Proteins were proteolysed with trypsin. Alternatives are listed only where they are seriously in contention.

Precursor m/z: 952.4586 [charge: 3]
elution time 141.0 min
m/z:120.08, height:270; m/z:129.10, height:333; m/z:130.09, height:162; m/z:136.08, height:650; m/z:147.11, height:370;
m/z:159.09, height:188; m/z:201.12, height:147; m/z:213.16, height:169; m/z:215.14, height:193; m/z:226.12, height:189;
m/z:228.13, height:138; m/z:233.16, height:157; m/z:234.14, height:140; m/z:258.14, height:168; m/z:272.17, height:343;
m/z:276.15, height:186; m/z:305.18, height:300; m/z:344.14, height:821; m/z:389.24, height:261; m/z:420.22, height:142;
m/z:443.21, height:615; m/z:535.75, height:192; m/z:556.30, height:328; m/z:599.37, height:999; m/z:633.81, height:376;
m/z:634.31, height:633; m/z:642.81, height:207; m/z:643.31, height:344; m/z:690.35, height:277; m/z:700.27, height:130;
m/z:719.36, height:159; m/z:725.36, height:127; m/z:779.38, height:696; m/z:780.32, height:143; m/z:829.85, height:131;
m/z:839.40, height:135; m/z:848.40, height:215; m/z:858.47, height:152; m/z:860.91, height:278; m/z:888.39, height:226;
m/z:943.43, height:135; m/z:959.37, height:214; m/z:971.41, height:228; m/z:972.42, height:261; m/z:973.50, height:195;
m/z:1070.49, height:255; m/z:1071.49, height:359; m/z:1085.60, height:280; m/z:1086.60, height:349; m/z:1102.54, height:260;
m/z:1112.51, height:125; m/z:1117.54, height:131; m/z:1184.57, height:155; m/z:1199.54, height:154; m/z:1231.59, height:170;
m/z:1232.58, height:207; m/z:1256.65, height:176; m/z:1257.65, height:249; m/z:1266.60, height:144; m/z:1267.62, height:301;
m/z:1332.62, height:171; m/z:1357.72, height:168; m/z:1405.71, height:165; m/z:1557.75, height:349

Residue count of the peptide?
Residue count: 25.

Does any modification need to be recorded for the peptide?
Yes. To be listed: carbamidomethylation on C19.

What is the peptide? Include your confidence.
DDIVIYESTVYPGATEEDC[+57.0215]VPILEK
Estimated confidence: 99%
Alternative assignments: none found

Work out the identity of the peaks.
  147.11 y1
  276.15 y2
  389.24 y3
  599.37 y5
  858.47 y7
  973.50 y8
  1102.54 y9
  1231.59 y10
  1332.62 y11
  1557.75 y14
  779.38 y14 2+
  860.91 y15 2+
  344.14 b3
  443.21 b4
  556.30 b5
  719.36 b6
  848.40 b7
  129.10 y1-H2O
  130.09 y1-NH3
  258.14 y2-H2O
  1117.54 b10-H2O
  201.12 int. TV
  213.16 int. IV
  226.12 int. PGA
  136.08 Imm-Y
  1232.58 y10 iso1

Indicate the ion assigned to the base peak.
m/z 599.37: y5, the last 5 residues (PILEK), charge 1+.

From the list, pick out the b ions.
b3, b4, b5, b6 and b7.

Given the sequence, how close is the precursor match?
Since the calculated m/z is 952.4563, the error works out to +2.4 ppm.